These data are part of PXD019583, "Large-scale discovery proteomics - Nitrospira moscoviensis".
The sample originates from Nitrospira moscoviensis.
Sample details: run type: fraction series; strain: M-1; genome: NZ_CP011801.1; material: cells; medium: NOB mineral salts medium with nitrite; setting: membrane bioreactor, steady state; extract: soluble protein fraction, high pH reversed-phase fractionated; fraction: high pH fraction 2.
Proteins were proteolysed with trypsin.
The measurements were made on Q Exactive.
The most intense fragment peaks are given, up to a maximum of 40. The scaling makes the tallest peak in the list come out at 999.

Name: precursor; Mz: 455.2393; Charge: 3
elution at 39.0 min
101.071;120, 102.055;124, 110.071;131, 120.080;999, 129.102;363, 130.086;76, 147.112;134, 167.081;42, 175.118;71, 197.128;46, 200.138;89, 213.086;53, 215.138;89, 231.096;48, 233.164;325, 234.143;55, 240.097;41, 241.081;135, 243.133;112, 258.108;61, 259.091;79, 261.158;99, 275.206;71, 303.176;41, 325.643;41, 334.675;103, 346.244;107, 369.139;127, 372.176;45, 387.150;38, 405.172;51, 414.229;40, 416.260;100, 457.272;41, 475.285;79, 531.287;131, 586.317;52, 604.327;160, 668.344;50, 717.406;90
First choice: FLEEQIEEAKK (high, 99%)
Modifications: none
Calculated monoisotopic mass: 1362.7031 Da
Share of listed intensity explained: 80%
Bonds covered: 7 of 10
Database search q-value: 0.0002
Protein's organism: Nitrospira moscoviensis
Order not shown by the fragments: F1-L2, E3-Q5
Peak assignments: 101.071 is immonium Q, 102.055 is immonium E, 120.080 is immonium F, 129.102 is y1-H2O, 130.086 is y1-NH3, 147.112 is y1, 200.138 is internal AK, 215.138 is internal LE-CO, 231.096 is internal EE-CO, 233.164 is a2, 240.097 is internal EQ-H2O, 241.081 is internal EE-H2O, 243.133 is internal LE, 258.108 is internal EQ, 259.091 is internal EE, 261.158 is b2, 275.206 is y2, 346.244 is y3, 369.139 is internal EEQ-H2O, 372.176 is internal LEE, 387.150 is internal EEQ, 414.229 is y7-H2O²⁺, 457.272 is y4-H2O, 475.285 is y4, 586.317 is y5-H2O, 604.327 is y5, 717.406 is y6